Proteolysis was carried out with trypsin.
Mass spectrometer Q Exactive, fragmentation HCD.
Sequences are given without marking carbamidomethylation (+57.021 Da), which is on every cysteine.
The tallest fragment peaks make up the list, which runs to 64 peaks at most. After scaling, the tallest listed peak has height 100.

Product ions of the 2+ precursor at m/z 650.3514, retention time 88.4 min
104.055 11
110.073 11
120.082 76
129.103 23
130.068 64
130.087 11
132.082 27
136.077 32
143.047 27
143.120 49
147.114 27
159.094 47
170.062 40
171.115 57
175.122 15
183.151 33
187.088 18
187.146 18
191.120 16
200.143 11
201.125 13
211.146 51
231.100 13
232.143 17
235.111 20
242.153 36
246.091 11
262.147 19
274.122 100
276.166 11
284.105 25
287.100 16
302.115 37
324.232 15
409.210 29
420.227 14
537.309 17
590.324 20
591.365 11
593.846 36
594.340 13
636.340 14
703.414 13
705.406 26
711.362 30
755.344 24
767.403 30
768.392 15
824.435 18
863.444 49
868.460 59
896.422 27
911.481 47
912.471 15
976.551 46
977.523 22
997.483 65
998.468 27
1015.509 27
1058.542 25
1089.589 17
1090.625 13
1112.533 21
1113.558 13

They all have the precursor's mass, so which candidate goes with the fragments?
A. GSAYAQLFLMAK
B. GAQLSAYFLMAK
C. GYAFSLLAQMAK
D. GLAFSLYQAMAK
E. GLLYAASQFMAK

D, sequence GLAFSLYQAMAK.

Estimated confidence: 99%
Fragment annotation: imm(M) at 104.055, imm(F) at 120.082, y1-H2O at 129.103, y1-NH3 at 130.087, imm(Y) at 136.077, a2 at 143.120, y1 at 147.114, b2 at 171.115, y2-H2O at 200.143, y2-NH3 at 201.125, b3 at 242.153, y4 at 420.227, y6 at 711.362, y7 at 824.435, b8-NH3 at 863.444, y8 at 911.481, y9 at 1058.542, y10-NH3 at 1112.533